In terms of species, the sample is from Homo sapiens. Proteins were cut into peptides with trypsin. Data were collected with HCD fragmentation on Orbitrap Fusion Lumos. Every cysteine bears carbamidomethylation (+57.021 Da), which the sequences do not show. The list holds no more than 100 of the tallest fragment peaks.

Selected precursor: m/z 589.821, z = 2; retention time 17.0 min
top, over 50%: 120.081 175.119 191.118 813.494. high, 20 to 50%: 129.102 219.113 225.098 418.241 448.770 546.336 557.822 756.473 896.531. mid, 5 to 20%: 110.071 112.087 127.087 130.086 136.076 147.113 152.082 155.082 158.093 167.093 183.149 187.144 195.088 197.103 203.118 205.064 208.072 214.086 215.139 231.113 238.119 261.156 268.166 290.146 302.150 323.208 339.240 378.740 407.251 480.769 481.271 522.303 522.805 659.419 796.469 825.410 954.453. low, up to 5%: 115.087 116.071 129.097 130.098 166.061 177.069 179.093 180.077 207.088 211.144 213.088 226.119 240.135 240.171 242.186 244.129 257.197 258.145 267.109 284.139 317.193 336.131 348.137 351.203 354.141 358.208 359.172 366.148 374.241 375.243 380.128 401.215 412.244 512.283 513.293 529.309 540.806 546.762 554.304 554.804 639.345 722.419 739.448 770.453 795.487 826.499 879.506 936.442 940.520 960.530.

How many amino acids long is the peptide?
10 residues in total.

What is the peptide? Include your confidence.
AFM(ox)GPLKKDR, probability 0.99

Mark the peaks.
y1+ at 175.119, a2+ at 191.118, imm F at 120.081, y7+ at 813.494, b2+ at 219.113, y8-CH4SO+ at 896.531, y8-CH4SO++ at 448.770, y3+ at 418.241, y6+ at 756.473, y4+ at 546.336, precursor-CH4SO++ at 557.822, y7++ at 407.251, y2+ at 290.146, GP internal at 155.082, y6++ at 378.740, y5+ at 659.419, y8++ iso1 at 481.271, M(ox)G internal at 205.064, y8++ at 480.769, PL-CO internal at 183.149, GP-CO internal at 127.087, y9-CH4SO++ at 522.303, b3-CH4SO+ at 302.150, y1-NH3+ at 158.093, y7-NH3+ at 796.469, imm R-NH3 at 112.087, GPL internal at 268.166, PLK internal at 339.240, y3-NH3+ at 401.215, y8+ at 960.530, PL internal at 211.144, y6-NH3+ at 739.448, y9++ iso1 at 554.804, b3+ at 366.148, y9++ at 554.304, KK internal at 257.197, b9-CH4SO+ at 940.520, KD internal at 244.129, y4-NH3+ at 529.309, M(ox)G-CO internal at 177.069, b4-CH4SO+ at 359.172, LK internal at 242.186, b3-H2O+ at 348.137, y7-H2O+ at 795.487

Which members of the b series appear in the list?
b2 and b3.

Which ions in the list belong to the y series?
y1, y2, y3, y4, y5, y6, y7, y8 and y9.

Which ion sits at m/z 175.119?
For m/z 175.119, the assignment is y1+: the last residue (R), charge 1+.

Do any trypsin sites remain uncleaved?
2; cleavage was missed after K7 and K8.